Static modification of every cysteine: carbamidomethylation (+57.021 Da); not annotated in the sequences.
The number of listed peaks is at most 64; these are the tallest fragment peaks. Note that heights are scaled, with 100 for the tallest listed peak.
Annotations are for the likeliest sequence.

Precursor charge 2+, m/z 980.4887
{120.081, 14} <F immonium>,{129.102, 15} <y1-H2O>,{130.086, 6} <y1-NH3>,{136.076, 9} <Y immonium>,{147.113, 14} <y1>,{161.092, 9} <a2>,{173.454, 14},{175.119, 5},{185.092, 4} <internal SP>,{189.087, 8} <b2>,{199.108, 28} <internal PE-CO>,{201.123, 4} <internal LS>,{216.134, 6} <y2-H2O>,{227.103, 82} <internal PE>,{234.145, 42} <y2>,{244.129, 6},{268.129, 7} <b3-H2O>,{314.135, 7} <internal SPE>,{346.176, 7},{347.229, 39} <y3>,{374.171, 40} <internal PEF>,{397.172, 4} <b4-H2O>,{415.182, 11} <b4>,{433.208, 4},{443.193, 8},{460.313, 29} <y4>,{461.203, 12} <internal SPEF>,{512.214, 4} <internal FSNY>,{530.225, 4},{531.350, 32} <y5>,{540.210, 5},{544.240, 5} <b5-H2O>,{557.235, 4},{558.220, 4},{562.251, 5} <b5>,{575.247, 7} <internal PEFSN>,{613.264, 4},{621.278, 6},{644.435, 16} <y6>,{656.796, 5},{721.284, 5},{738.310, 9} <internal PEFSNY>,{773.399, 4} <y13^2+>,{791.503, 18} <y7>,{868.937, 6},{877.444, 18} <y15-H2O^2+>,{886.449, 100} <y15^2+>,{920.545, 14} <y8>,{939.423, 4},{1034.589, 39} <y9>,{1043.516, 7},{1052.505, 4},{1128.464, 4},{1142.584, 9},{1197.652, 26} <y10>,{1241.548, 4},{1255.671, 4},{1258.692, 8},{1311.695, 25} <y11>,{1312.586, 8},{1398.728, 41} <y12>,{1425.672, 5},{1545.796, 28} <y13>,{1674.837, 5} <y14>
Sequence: TSPEFSNYNEFLALLSK
Match probability: 99%
PTMs: none | Molecular formula: C90H134N20O29 | Precursor mass error: +0.1 ppm | Bonds covered: 15 of 16 | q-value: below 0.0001 | Protein: AAA ATPase (SMUL_1491, A0AA86ALD5) | Residues: 96-112 | Species: Sulfurospirillum multivorans

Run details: The study covers Sulfurospirillum multivorans and Sulfurospirillum cavolei NBRC 109482. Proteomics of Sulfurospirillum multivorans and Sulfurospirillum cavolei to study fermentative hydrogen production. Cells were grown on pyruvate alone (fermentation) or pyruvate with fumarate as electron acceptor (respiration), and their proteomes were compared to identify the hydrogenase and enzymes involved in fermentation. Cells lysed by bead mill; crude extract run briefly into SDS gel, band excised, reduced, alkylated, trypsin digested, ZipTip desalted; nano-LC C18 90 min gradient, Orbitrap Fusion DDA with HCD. Digestion was done with trypsin. Instrument: Orbitrap Fusion (fragmentation by HCD).